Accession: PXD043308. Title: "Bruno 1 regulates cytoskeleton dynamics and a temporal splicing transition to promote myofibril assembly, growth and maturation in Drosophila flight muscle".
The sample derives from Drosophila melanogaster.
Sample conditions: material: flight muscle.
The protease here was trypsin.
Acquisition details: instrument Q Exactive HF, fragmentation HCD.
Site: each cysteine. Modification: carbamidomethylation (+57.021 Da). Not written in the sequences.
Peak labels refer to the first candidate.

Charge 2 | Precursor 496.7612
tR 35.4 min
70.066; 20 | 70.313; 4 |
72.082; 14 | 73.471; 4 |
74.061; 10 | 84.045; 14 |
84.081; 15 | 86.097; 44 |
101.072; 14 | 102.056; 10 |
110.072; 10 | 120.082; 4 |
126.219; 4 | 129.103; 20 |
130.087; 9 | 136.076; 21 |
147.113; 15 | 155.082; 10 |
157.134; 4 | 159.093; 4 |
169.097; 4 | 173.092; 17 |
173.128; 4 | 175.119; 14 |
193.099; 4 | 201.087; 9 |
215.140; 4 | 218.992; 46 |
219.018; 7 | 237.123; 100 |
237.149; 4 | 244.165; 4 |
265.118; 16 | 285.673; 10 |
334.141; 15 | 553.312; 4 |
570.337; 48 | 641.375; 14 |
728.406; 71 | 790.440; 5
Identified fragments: 175.119 y1 | 237.149 y4^2 | 570.337 y5 | 285.673 y5^2 | 641.375 y6 | 728.406 y7 | 265.118 b2 | 553.312 y5-NH3 | 334.141 b3-H2O | 74.061 a1 | 237.123 a2 | 169.097 internal AP | 70.066 immonium P | 72.082 immonium V | 84.045 immonium Q-NH3 | 101.072 immonium Q | 136.076 immonium Y
Call: TYSAPAVQR
Estimated confidence: almost certain
Next best: none close
Elemental formula: C43H69N13O14 | Error: -0.9 ppm | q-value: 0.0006 | Stretches of unproven order: T1-Y2, A6-Q8